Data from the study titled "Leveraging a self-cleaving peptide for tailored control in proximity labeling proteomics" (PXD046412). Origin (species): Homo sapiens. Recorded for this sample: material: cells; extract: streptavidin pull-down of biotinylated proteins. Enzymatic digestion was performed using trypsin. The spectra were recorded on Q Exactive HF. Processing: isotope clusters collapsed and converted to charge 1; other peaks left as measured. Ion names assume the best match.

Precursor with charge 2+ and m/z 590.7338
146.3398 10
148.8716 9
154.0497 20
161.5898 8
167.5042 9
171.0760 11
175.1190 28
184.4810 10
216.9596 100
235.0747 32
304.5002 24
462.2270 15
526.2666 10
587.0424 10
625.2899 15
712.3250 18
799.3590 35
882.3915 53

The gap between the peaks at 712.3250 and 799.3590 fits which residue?
A residue mass of 87.0320, that of serine (S), matches the observed gap of 87.0340.

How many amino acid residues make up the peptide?
Residues: 10.

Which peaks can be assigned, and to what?
175.1190 = y1, 462.2270 = y4, 625.2899 = y5, 712.3250 = y6, 799.3590 = y7, 235.0747 = b2, 882.3915 = y8-CH4SO, 171.0760 = b2-CH4SO

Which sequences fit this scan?
SM[+15.9949]M[+15.9949]SSYTADR (high, 99%)